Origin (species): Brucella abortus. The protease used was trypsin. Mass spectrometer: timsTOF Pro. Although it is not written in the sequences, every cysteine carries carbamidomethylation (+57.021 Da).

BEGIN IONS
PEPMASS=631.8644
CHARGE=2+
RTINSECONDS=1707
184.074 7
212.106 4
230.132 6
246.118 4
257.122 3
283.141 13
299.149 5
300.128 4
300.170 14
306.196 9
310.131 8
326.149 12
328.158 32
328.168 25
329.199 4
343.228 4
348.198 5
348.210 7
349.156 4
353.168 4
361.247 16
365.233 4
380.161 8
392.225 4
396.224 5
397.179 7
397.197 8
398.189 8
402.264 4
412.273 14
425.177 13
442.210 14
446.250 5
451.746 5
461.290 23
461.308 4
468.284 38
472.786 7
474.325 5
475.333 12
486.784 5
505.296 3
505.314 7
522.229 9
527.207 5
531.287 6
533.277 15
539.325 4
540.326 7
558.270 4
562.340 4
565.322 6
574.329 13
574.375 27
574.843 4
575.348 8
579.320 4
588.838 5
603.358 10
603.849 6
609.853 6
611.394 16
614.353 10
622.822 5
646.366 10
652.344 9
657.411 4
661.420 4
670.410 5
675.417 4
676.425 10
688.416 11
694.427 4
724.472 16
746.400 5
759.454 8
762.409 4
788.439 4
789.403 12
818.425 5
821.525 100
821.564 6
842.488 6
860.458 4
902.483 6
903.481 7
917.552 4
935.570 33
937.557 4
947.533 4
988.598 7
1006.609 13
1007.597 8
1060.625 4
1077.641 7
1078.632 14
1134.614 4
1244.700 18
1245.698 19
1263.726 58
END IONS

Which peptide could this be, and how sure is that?
GGAAANPIHILTK, 99%

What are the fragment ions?
y7 821.525, y8++ 468.284, y8 935.570, b5 328.158, PIHIL internal 574.375, PIHI internal 461.290, y5 611.394, y3 361.247, y6 724.472, b6 442.210, y9 1006.609, b6-NH3 425.177, ANP internal 283.141, b9 789.403, y12++ 603.358, b8 652.344, b7-NH3 522.229, y10 1077.641, y9-H2O 988.598, b10 isotope 903.481, b10 902.483, b10++ 451.746, ANPI internal 396.224, y4 474.325, y10++ 539.325, y10-NH3 1060.625, y11++ 574.843, y7-H2O++ 402.264, PIHILT internal 675.417, y3-H2O 343.228, y8-H2O 917.552, b4 257.122

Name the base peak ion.
For m/z 821.525, the assignment is y7: the last 7 residues (PIHILTK), charge 1+.

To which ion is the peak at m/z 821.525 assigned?
The peak at m/z 821.525 is the ion y7, which here means the last 7 residues (PIHILTK), charge 1+.